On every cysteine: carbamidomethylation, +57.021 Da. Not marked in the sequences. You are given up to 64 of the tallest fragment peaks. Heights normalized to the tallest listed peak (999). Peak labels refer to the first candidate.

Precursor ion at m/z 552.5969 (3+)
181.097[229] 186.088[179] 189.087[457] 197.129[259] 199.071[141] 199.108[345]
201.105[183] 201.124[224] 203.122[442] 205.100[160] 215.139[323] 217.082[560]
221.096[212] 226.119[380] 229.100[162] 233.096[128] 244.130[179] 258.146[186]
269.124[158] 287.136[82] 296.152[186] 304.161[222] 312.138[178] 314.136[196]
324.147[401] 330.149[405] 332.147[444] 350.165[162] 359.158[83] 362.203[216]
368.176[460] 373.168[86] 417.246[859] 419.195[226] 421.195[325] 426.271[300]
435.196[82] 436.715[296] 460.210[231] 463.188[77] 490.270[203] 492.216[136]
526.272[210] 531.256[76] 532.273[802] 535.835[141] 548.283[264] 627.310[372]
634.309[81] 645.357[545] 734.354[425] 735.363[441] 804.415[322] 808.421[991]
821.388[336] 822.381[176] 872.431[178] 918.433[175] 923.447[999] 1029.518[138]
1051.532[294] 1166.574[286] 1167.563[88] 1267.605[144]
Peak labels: y7 at 923.447, y6 at 808.421, y3 at 417.246, y4 at 532.273, b2 at 217.082, y5 at 645.357, a2 at 189.087, y8 at 1051.532, y9 at 1166.574, y2 at 304.161, y8++ at 526.272, y10 at 1267.605, b2-H2O at 199.071, int(DKD) at 359.158, y2-NH3 at 287.136, y10++ at 634.309
Rank 1: TDTATDKDYLDIER
Confidence in the match: very high
Elemental formula: C69H110N18O29 | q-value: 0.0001 | Residues the ladder does not order: T1-D2, T3-A4, E13-R14

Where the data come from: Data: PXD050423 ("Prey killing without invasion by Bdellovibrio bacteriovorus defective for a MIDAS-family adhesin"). Sample details: organism: Escherichia coli prey with Bdellovibrio bacteriovorus predator; strain: B. bacteriovorus HD100 Δbd0875 on E. coli S17-1; material: empty bdelloplasts enriched by Percoll gradient; genotype: predator deletion of bd0875 (MIDAS adhesin). Protease for the digest: trypsin. MS2 spectra: HCD, acquired on Q Exactive.